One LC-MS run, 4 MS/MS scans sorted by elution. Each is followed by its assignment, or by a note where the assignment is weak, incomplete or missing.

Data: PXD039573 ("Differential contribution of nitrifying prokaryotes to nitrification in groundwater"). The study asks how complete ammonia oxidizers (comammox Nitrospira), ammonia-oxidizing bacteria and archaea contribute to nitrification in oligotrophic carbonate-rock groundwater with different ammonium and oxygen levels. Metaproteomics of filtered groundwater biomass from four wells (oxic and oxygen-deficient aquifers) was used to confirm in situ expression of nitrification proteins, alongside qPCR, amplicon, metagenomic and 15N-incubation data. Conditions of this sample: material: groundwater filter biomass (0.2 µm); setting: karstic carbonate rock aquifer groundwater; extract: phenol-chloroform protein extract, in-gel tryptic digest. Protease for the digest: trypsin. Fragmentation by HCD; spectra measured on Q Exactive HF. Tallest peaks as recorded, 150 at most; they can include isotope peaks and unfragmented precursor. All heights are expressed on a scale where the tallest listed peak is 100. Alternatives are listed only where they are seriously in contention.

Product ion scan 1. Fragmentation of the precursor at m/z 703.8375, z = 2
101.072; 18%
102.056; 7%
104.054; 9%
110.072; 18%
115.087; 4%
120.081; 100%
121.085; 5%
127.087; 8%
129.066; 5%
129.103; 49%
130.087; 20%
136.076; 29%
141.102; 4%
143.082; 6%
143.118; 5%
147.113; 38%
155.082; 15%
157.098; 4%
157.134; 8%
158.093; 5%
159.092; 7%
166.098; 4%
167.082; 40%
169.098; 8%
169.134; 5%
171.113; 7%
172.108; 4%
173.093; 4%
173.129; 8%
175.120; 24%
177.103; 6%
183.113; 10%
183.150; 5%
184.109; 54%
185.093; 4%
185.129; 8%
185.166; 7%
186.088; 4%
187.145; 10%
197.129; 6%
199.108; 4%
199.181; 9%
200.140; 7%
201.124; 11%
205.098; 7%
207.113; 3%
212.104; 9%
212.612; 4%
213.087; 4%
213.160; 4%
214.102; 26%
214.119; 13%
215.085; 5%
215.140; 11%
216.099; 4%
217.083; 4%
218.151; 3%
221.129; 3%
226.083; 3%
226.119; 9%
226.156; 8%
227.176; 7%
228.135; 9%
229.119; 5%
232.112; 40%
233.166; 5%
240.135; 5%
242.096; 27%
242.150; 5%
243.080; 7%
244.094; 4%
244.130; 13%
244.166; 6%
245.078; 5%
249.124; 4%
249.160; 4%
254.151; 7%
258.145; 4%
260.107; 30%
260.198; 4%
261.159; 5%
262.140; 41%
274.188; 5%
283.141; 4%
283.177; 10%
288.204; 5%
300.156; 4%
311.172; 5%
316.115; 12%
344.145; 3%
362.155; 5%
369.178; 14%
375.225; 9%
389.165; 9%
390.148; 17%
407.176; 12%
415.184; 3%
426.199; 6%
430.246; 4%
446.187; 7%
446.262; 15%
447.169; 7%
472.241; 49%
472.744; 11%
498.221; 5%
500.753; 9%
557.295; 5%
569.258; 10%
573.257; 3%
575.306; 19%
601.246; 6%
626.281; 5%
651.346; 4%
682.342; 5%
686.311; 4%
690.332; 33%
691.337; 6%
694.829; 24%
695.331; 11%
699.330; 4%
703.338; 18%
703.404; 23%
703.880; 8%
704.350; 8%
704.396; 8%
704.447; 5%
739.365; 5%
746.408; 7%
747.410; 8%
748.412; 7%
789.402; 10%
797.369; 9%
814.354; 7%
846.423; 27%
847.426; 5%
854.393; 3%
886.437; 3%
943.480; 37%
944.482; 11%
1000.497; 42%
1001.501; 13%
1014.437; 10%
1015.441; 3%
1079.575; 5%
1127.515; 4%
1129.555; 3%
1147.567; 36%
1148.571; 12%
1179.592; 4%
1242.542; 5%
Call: QMFGPGVDEAVEK
Confidence: 0.99
Modified residues: none
Intensity explained: 58%
Identified fragments:
- immonium F, 120.081
- y(1)-H2O, 129.103
- y(9) 2+, 472.241
- y(10), 1000.497
- a(2), 232.112
- y(1), 147.113
- y(9), 943.480
- y(11), 1147.567
- y(6), 690.332
- b(2), 260.107
- b(2)-H2O, 242.096
- y(8), 846.423
- prec-H2O 2+, 694.829
- y(1)-NH3, 130.087
- y(5), 575.306
- a(1), 101.072
- b(3)-NH3, 390.148
- y(4), 446.262
- internal GP, 155.082
- internal PGVD, 369.178
- y(10) isotope, 1001.501
- b(3), 407.176
- internal DEA, 316.115
- y(11) isotope, 1148.571
- y(9) 2+ isotope, 472.744
- y(9) isotope, 944.482
- prec-H2O 2+ isotope, 695.331
- internal VE-CO, 201.124
- b(10)-H2O, 1014.437
- internal PGVDEA, 569.258
- y(7), 789.402
- y(3), 375.225
- b(3)-H2O, 389.165
- immonium M, 104.054
- internal GPG, 212.104
- y(10) 2+, 500.753
- internal GP-CO, 127.087
- b(2)-NH3, 243.080
- internal FG, 205.098
- internal AV, 171.113
- immonium E, 102.056
- internal PGV, 254.151
- b(8)-H2O, 814.354
- b(4)-H2O, 446.187
- b(4)-NH3, 447.169
- y(6) isotope, 691.337
- b(6)-NH3, 601.246
- internal FG-CO, 177.103
- internal GPGV, 311.172
- y(8) isotope, 847.426
- internal VE, 229.119
- internal PGVDE, 498.221
- internal DE, 245.078
- internal AV-CO, 143.118
- immonium F isotope, 121.085
- y(5)-H2O, 557.295
- b(12)-H2O, 1242.542
- y(2)-H2O, 258.145
- b(7)-H2O, 699.330
- internal DE-CO, 217.083
- internal GV, 157.098
- internal EAV, 300.156
- y(11)-H2O, 1129.555
- internal VDE, 344.145
- b(10)-H2O isotope, 1015.441
- internal VDEA, 415.184

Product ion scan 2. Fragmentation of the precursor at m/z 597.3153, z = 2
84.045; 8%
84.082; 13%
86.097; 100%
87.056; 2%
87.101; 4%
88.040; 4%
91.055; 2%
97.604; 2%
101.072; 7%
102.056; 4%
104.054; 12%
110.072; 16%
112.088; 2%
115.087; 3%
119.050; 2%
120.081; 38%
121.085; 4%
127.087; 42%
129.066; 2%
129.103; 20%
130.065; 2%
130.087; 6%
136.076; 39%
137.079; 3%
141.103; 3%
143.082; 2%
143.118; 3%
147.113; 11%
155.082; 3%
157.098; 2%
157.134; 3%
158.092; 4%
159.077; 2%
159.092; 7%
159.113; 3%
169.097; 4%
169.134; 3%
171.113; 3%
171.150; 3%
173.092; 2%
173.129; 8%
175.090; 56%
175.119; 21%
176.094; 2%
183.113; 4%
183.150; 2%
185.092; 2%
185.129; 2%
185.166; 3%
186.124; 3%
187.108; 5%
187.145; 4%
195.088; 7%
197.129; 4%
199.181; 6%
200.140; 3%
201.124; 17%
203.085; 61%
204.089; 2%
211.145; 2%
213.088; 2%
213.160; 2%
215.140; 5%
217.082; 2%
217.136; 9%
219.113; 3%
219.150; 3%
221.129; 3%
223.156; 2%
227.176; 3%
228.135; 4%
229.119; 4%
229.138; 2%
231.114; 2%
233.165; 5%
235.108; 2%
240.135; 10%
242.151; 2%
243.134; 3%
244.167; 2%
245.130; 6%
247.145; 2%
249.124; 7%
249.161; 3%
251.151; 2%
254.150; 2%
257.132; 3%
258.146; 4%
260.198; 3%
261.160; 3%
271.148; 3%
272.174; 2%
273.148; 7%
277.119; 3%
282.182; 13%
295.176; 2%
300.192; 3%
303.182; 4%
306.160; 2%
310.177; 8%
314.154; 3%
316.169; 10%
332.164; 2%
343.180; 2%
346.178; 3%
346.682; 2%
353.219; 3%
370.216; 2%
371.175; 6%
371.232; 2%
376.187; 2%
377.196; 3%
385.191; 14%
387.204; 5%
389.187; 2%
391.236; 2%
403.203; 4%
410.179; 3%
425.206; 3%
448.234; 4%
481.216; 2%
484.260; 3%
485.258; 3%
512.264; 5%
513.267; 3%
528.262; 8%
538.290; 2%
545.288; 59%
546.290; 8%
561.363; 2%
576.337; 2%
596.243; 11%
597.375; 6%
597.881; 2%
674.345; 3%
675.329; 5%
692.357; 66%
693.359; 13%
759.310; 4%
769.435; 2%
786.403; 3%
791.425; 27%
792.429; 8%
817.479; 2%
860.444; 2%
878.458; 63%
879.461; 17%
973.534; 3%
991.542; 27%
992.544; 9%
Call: AMLSVFPAAMR
Confidence: 0.99
Modified residues: none
Intensity explained: 65%
Identified fragments:
- immonium L/I, 86.097
- y(6), 692.357
- y(8), 878.458
- b(2), 203.085
- y(5), 545.288
- a(2), 175.090
- immonium F, 120.081
- y(9), 991.542
- y(7), 791.425
- y(1), 175.119
- internal LS, 201.124
- y(8) isotope, 879.461
- b(4)-H2O, 385.191
- internal LSV-H2O, 282.182
- y(6) isotope, 693.359
- immonium M, 104.054
- internal PAA, 240.135
- b(3), 316.169
- y(9) isotope, 992.544
- internal ML-CO, 217.136
- y(7) isotope, 792.429
- y(5)-NH3, 528.262
- internal LS-CO, 173.129
- y(5) isotope, 546.290
- y(5) 2+, 273.148
- internal PAAM, 371.175
- internal ML, 245.130
- y(6)-NH3, 675.329
- internal FPAA, 387.204
- internal SV, 187.108
- internal PA, 169.097
- y(4), 448.234
- immonium L/I isotope, 87.101
- y(1)-NH3, 158.092
- immonium F isotope, 121.085
- internal LS-H2O, 183.113
- b(4), 403.203
- internal VF-CO, 219.150
- internal SV-CO, 159.113
- y(3), 377.196
- internal LSV, 300.192
- internal PA-CO, 141.103
- internal MLS-H2O, 314.154
- b(5)-H2O, 484.260
- internal AA-CO, 115.087
- y(9)-H2O, 973.534
- b(2) isotope, 204.089
- immonium R-NH3, 112.088
- internal VF, 247.145
- y(2), 306.160
- internal MLS, 332.164
- a(2) isotope, 176.094
- internal AA, 143.082
- y(8)-H2O, 860.444

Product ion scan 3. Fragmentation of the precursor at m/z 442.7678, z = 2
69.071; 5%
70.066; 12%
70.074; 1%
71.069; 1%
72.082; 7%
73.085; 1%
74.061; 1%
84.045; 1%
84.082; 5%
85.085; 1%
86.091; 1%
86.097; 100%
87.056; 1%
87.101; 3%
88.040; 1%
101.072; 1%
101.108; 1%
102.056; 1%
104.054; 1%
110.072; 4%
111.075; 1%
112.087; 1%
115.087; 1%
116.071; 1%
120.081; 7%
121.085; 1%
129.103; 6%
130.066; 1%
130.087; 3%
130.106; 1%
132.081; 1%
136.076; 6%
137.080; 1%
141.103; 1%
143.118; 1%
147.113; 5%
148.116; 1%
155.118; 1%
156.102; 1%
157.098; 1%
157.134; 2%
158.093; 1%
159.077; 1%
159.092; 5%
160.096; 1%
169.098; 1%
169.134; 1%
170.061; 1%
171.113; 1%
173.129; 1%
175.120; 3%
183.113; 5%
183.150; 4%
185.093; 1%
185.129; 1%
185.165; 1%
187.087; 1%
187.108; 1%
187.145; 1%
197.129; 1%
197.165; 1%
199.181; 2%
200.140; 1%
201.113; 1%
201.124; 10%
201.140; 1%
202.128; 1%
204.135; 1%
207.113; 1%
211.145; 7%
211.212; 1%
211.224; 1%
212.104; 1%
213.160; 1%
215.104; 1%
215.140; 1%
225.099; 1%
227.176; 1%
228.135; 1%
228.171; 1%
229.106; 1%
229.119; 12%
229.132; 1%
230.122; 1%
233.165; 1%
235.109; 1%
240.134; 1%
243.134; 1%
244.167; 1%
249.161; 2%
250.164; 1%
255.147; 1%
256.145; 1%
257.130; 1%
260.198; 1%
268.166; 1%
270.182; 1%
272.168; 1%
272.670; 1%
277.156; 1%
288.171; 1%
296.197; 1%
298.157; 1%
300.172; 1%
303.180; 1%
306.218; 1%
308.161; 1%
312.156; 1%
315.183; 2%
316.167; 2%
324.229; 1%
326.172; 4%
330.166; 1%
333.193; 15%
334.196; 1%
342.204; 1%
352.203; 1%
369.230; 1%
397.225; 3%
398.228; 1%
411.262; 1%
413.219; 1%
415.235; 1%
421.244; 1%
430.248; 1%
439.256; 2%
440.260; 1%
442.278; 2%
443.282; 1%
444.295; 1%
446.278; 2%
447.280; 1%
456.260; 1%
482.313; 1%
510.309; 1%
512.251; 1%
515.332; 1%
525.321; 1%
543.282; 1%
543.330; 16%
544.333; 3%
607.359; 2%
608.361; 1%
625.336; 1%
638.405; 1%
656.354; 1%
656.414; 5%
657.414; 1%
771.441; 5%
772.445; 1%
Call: IDLPLWK
Confidence: 0.45
Competing matches: IDLLPWK (0.30)
These differ by one swap of neighbours.
Identified fragments (first sequence):
- immonium L/I, 86.097
- y(4), 543.330
- y(2), 333.193
- b(2), 229.119
- immonium P, 70.066
- a(2), 201.124
- internal LP, 211.145
- y(1)-H2O, 129.103
- y(1), 147.113
- y(5), 656.414
- immonium K-NH3, 84.082
- y(6), 771.441
- immonium W, 159.092
- internal LP-CO, 183.150
- internal DLP, 326.172
- y(4) isotope, 544.333
- y(1)-NH3, 130.087
- immonium L/I isotope, 87.101
- internal PLW, 397.225
- b(4), 439.256
- y(3), 446.278
- y(2)-NH3, 316.167
- y(2)-H2O, 315.183
- internal LPL, 324.229
- y(4) 2+, 272.168
- y(5) isotope, 657.414
- y(6) isotope, 772.445
- y(2) isotope, 334.196
- internal LW, 300.172
- b(2) isotope, 230.122
- a(2) isotope, 202.128
- immonium D, 88.040
- a(4), 411.262
- immonium K, 101.108
- internal LPLW, 510.309
- y(4) 2+ isotope, 272.670
- y(3) isotope, 447.280
- y(4)-H2O, 525.321
- b(3), 342.204
- immonium P isotope, 71.069
- internal PLW isotope, 398.228
- y(1)-H2O isotope, 130.106
- b(4)-H2O, 421.244
- b(4) isotope, 440.260
- immonium K-NH3 isotope, 85.085
- immonium W isotope, 160.096
- y(1) isotope, 148.116

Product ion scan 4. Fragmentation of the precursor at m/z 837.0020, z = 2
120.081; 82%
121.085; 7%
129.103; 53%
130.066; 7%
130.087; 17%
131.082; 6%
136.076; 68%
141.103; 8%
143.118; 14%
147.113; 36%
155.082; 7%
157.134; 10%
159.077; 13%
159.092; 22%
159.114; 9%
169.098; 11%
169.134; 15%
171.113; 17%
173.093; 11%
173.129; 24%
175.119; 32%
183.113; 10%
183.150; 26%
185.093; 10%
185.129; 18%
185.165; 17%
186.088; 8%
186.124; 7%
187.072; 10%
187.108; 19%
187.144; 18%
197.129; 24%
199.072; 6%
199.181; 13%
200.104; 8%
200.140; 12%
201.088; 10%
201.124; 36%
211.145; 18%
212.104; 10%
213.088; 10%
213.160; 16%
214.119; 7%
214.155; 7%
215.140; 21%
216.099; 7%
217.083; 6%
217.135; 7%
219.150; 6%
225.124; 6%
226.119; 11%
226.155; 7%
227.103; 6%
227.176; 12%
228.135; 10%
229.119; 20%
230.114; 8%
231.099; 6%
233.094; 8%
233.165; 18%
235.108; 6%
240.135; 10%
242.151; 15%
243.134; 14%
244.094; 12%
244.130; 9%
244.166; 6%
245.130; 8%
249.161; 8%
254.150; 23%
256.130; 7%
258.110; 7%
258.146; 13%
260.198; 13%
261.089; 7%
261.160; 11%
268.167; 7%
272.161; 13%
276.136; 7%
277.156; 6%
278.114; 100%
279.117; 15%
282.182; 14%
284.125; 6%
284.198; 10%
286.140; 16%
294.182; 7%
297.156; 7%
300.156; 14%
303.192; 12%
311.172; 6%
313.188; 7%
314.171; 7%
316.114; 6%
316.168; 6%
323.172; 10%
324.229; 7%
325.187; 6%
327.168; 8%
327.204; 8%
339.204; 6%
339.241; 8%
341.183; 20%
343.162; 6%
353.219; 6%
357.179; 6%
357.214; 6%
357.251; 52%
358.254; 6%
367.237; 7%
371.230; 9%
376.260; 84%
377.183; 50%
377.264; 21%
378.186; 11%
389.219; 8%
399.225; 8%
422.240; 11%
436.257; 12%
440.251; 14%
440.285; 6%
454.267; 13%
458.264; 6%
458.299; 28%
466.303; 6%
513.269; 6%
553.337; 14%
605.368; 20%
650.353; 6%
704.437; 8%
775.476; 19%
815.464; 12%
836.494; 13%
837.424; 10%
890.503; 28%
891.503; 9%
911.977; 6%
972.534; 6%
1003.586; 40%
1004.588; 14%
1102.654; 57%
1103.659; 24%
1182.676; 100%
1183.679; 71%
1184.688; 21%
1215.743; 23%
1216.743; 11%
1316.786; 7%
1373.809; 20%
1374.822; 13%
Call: VSIGTIVLDAVFTPIK
Confidence: 0.99
Modified residues: none
Intensity explained: 34%
Identified fragments:
- immonium F, 120.081
- y(10), 1102.654
- y(1)-H2O, 129.103
- y(3), 357.251
- y(9), 1003.586
- y(1), 147.113
- y(8), 890.503
- y(4), 458.299
- y(10) isotope, 1103.659
- y(11), 1215.743
- internal IGT-H2O, 254.150
- y(13), 1373.809
- y(5), 605.368
- b(2), 187.108
- y(7), 775.476
- y(1)-NH3, 130.087
- internal DAV, 286.140
- b(5)-H2O, 440.251
- internal LDA, 300.156
- b(6)-H2O, 553.337
- b(3)-H2O, 282.182
- y(9) isotope, 1004.588
- y(13) isotope, 1374.822
- y(2), 260.198
- internal IGT, 272.161
- internal SIG, 258.146
- b(2)-H2O, 169.098
- y(11) isotope, 1216.743
- internal SIG-H2O, 240.135
- y(8) isotope, 891.503
- internal GTIV, 371.230
- a(2), 159.114
- internal VLDA, 399.225
- y(6), 704.437
- y(3)-H2O, 339.241
- y(12), 1316.786
- immonium F isotope, 121.085
- b(5), 458.264
- y(3) isotope, 358.254
- b(4)-H2O, 339.204
- y(4)-H2O, 440.285
- b(4), 357.214